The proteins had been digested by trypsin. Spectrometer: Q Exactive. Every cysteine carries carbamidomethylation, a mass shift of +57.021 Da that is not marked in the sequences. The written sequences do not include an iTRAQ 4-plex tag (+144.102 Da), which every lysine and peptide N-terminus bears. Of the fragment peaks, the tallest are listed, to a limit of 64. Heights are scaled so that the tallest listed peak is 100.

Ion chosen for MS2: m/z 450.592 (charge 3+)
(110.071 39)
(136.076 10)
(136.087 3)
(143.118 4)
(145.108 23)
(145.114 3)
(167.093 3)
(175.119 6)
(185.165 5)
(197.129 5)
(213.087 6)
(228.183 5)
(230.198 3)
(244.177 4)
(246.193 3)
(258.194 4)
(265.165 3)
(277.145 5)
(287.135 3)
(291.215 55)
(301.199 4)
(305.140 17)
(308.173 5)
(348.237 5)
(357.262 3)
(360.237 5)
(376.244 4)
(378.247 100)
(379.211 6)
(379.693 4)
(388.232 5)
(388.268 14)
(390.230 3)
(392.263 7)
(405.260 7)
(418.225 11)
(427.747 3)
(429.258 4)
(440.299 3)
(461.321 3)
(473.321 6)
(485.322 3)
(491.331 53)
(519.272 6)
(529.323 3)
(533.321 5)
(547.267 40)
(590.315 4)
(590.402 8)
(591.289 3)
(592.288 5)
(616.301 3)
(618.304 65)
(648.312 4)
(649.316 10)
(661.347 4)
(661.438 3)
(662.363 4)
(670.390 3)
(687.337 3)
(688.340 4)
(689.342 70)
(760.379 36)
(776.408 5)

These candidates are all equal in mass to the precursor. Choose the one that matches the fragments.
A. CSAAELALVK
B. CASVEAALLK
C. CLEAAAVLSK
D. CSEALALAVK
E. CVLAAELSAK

Answer: C (CLEAAAVLSK). Match counts for b and y ions: 2 for A, 2 for B, 11 for C, 3 for D and 2 for E.

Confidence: 0.99
Labelled peaks: y(1) +K at 291.215, y(2) +S at 378.247, y(3) +L at 491.331, y(4) +V at 590.402, y(5) +A at 661.438, b(1) +C at 305.140, b(2) +L at 418.225, b(3) +E at 547.267, b(4) +A at 618.304, b(5) +A at 689.342, b(6) +A at 760.379, y(2)-H2O at 360.237, y(3)-H2O at 473.321, a(1) at 277.145, a(2) at 390.230, a(3) at 519.272, a(5) at 661.347, cleaved tag at 145.108